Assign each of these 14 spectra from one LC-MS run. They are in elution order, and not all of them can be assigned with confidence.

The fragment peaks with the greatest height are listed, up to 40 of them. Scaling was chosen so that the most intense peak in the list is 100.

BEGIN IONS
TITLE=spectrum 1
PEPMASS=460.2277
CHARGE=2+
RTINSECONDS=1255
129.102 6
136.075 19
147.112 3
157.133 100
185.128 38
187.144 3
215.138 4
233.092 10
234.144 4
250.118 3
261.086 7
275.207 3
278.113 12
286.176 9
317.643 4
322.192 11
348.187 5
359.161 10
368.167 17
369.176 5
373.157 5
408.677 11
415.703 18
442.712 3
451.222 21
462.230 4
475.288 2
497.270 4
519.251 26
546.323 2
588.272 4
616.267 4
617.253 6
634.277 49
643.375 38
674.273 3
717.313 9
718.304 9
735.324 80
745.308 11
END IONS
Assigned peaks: 147.112 y1 +K; 234.144 y2 +S; 348.187 y3 +N; 462.230 y4 +N; 519.251 y5 +G; 634.277 y6 +N[Deamidated]; 317.643 y6 2+; 735.324 y7 +T; 368.167 y7 2+; 185.128 b2 +AL; 286.176 b3 +T; 129.102 y1-H2O; 616.267 y6-H2O; 617.253 y6-NH3; 717.313 y7-H2O; 718.304 y7-NH3; 359.161 y7-H2O 2+; 415.703 y8-H2O 2+; 157.133 a2; 451.222 prec-H2O 2+; 187.144 LT-CO internal; 215.138 LT internal
Proposed sequence: ALTN[Deamidated]GNNSK
Probability: 99%

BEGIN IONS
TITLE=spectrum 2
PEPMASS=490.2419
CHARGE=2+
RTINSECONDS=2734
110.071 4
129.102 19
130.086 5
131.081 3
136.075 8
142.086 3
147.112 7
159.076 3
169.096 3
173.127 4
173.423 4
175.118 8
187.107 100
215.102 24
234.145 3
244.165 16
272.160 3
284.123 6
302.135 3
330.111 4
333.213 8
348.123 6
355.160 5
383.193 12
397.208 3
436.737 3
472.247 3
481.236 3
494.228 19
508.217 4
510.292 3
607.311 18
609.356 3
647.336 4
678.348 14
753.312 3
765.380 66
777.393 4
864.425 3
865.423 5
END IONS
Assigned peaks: 147.112 y1 +K; 333.213 y2 +K[+58.0055]; 494.228 y3 +C[+58.0055]; 607.311 y4 +I; 678.348 y5 +A; 765.380 y6 +S; 383.193 y6 2+; 215.102 b2 +DV; 302.135 b3 +S; 129.102 y1-H2O; 130.086 y1-NH3; 284.123 b3-H2O; 355.160 b4-H2O; 187.107 a2; 481.236 prec-H2O 2+; 131.081 SA-CO internal; 159.076 SA internal; 272.160 SAI internal; 348.123 C[+58.0055]K[+58.0055] internal
Proposed sequence: DVSAIC[+58.0055]K[+58.0055]K
Probability: 40%
Next best: something else, probability 60%

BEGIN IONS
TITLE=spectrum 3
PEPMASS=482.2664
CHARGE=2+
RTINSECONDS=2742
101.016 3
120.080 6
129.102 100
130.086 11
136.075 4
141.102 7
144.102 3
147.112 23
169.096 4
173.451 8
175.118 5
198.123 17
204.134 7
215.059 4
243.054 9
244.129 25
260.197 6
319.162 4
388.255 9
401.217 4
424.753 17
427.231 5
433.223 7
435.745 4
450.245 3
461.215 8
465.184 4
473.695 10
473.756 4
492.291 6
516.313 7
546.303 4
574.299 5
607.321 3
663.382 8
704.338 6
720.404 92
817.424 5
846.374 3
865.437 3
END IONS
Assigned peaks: 147.112 y1 +K; 260.197 y2 +I; 388.255 y4 +GA; 516.313 y5 +Q; 663.382 y6 +F; 720.404 y7 +G; 244.129 b2 +GK[Carboxymethyl]; 704.338 b7; 817.424 b8 +I; 129.102 y1-H2O; 130.086 y1-NH3; 473.756 prec-NH3 2+; 120.080 F immonium
Proposed sequence: GK[Carboxymethyl]GFQGAIK
Probability: 65%
Next best: something else, probability 35%

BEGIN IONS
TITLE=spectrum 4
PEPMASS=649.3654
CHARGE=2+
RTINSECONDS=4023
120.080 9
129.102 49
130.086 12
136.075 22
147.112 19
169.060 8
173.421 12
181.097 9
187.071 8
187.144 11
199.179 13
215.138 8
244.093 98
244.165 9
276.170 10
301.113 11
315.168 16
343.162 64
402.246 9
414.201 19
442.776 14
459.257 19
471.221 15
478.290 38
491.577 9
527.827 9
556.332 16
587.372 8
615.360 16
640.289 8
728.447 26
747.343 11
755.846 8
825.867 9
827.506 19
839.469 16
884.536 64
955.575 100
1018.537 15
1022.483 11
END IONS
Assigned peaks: 147.112 y1 +K; 459.257 y4 +PSQ; 615.360 y5 +R; 728.447 y6 +I; 827.506 y7 +V; 884.536 y8 +G; 442.776 y8 2+; 955.575 y9 +A; 478.290 y9 2+; 527.827 y10 2+ +V; 556.332 y11 2+ +G; 187.071 b2 +[Formyl]-SA; 244.093 b3 +G; 343.162 b4 +V; 414.201 b5 +A; 471.221 b6 +G; 839.469 b9 +VIR; 129.102 y1-H2O; 130.086 y1-NH3; 169.060 b2-H2O; 315.168 a4
Proposed sequence: [Formyl]-SAGVAGVIRPSQK
Probability: 85%
Next best: something else, probability 15%

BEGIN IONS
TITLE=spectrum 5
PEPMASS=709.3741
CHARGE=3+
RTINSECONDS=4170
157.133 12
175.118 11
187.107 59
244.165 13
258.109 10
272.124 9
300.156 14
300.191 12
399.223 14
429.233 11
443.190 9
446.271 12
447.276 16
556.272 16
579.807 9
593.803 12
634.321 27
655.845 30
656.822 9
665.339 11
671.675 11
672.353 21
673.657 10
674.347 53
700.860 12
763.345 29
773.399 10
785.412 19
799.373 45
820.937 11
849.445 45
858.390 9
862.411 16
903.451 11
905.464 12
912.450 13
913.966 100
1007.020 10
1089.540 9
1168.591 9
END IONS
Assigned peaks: 244.165 y2 +PK; 785.412 y14 2+; 820.937 y15 2+ +A; 849.445 y16 2+ +G; 913.966 y17 2+ +E; 1007.020 y18 2+ +K[Carboxymethyl]; 671.675 y18 3+; 300.191 b2 +LK[Carboxymethyl]; 429.233 b3 +E; 905.464 y17-NH3 2+; 258.109 EGA internal; 300.156 GLE internal
Proposed sequence: LK[Carboxymethyl]EGAGLEATRNEIVENPK
Probability: 40%
Next best: something else, probability 60%

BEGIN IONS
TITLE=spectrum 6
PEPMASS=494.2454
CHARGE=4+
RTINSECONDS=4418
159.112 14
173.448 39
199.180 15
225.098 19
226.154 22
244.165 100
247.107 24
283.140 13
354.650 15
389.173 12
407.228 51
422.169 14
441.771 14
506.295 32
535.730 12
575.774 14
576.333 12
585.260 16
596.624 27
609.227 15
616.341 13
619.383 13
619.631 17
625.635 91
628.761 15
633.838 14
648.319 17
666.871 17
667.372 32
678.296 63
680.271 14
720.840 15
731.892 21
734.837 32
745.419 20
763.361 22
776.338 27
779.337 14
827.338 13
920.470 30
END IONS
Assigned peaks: 244.165 y2 +PK; 407.228 y3 +Y; 506.295 y4 +V; 619.383 y5 +I; 920.470 y8 +DAD; 596.624 y16 3+; 625.635 y17 3+ +S; 827.338 b8; 585.260 b11 2+ +VKD; 678.296 b13 2+ +AD; 734.837 b14 2+ +I; 226.154 y2-H2O; 159.112 a2; 225.098 SH internal
Proposed sequence: VSHDMADAVKDADIVYPK
Probability: 75%
Next best: something else, probability 25%

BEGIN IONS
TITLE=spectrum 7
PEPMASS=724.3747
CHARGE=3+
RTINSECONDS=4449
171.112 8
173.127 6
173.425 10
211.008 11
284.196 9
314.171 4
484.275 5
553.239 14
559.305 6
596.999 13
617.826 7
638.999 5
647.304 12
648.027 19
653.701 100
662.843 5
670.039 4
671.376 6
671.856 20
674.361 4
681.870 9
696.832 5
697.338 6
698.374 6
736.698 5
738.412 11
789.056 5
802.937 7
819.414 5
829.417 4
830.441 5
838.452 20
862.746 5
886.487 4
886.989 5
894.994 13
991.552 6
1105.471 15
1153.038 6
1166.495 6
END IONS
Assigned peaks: 886.487 y17 2+; 886.989 y17 2+ isotope
Proposed sequence: TGPSGGAGALIGVAM[Oxidation]PTK[Carboxymethyl]DLQR
Probability: 30%
Next best: something else, probability 70%

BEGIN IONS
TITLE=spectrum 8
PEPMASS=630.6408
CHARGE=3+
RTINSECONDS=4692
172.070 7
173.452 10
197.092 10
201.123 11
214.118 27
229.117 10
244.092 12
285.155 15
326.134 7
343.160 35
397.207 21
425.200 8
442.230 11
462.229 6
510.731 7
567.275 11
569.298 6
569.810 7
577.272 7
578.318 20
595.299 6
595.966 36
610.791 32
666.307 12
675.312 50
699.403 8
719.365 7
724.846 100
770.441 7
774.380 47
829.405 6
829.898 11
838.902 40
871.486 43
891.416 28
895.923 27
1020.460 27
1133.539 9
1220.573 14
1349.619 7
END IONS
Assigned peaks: no assignments
Proposed sequence: none found

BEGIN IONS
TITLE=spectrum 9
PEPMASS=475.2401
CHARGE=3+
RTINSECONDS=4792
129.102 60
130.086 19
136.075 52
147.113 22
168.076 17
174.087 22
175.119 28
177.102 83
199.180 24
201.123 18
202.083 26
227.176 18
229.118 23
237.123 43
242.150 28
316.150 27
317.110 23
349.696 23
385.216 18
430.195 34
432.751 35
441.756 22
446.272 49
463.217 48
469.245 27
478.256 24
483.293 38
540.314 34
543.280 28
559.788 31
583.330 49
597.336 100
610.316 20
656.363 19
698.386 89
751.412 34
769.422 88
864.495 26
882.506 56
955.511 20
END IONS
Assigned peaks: 175.119 y1 +R; 446.272 y4 +GIT; 583.330 y5 +H; 469.245 y8-NH3 2+; 177.102 a2; 136.075 Y immonium
Proposed sequence: GFTYEEIHGITR as its M+1 isotope
Probability: 65%
Next best: something else, probability 35%

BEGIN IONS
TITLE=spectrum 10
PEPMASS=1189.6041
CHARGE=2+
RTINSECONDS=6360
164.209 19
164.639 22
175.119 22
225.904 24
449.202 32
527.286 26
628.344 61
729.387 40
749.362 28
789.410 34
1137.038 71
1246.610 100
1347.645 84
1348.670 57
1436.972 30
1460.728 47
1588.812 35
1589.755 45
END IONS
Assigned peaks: 175.119 y1 +R; 628.344 y5; 729.387 y6 +T; 1246.610 y11; 1347.645 y12 +T; 1460.728 y13 +L; 1588.812 y14 +Q; 527.286 b5; 789.410 b7 +YV; 449.202 EGVY internal
Proposed sequence: IQEGVYVQLTGPAYETPQEVR as its M+1 isotope
Probability: 90%

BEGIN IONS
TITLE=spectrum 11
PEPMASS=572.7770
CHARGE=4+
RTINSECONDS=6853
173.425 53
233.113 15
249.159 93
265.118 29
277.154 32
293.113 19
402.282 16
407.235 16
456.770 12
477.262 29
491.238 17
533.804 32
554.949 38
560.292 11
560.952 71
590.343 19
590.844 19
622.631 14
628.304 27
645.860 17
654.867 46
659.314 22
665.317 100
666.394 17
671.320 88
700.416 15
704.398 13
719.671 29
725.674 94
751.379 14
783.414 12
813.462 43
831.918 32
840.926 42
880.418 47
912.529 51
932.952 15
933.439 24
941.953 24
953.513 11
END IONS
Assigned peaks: 491.238 y9 2+; 840.926 y15 2+; 560.952 y15 3+; 941.953 y17 2+ +SD; 628.304 y17 3+; 671.320 y18 3+ +E; 725.674 y19 3+ +Y; 277.154 b2 +IY; 831.918 y15-H2O 2+; 932.952 y17-H2O 2+; 933.439 y17-NH3 2+; 249.159 a2; 265.118 YE-CO internal; 293.113 YE internal
Proposed sequence: IYESDPFARLDQDGVGQLVK and a calcium ion in place of two protons (+37.947 Da), position not fixed by the fragments
Probability: 40%
Next best: something else, probability 60%

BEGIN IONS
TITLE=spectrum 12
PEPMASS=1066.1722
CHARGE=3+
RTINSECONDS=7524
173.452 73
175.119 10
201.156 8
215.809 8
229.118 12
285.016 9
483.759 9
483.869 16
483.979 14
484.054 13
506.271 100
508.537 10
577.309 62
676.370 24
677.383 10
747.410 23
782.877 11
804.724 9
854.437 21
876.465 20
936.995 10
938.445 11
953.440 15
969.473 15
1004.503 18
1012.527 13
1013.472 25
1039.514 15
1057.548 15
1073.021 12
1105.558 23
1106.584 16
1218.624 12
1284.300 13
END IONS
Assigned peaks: 175.119 y1 +R; 506.271 y4 +PAY; 577.309 y5 +A; 676.370 y6 +V; 747.410 y7 +A; 876.465 y8 +E; 1004.503 y9 +Q; 1105.558 y10 +T; 1218.624 y11 +L; 854.437 b9; 969.473 b10 +D; 938.445 y18-H2O 2+
Proposed sequence: AVRNDGAAVDC[+58.0055]TAVDGAADFLTQEAVAPAYR as its M+1 isotope
Probability: 90%

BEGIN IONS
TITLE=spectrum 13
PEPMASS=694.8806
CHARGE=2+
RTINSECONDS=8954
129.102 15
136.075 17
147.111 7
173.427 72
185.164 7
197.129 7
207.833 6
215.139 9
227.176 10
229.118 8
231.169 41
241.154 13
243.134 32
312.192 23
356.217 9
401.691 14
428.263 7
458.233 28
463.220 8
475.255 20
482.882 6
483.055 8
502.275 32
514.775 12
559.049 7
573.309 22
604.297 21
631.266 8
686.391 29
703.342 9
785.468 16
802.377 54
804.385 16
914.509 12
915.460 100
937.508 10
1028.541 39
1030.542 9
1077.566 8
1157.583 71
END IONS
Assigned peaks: 502.275 y5; 573.309 y6 +A; 686.391 y7 +I; 785.468 y8 +V; 914.509 y9 +E; 1077.566 y10 +Y; 241.154 b2 +[Formyl]-IV; 312.192 b3 +A; 475.255 b4 +Y; 604.297 b5 +E; 463.220 VAYE internal; 136.075 Y immonium
Proposed sequence: [Formyl]-IVAYEVIAGNVGR
Probability: 90%

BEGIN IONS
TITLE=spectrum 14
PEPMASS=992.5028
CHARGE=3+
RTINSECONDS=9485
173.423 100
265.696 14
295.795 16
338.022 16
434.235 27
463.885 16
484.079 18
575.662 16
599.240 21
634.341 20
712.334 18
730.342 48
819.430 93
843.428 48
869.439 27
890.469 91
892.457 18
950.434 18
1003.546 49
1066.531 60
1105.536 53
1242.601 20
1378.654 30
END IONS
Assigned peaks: 434.235 y4; 634.341 y6 +SI; 819.430 y8 +GQ; 890.469 y9 +A; 1003.546 y10 +I; 1378.654 y13 +DC[+58.0055]V; 1066.531 y21 2+; 730.342 b6; 843.428 b7 +I; 599.240 b5-H2O; 712.334 b6-H2O
Proposed sequence: LDWDSLIPAVTTGQVDC[+58.0055]VIAGQSITSAR as its M+1 isotope
Probability: 90%

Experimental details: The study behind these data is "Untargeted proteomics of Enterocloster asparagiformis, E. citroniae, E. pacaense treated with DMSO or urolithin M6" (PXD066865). Conditions of this sample: material: cell lysate; treatment: vehicle (DMSO); time: 4 h. Protease for the digest: trypsin. Run on Orbitrap Fusion.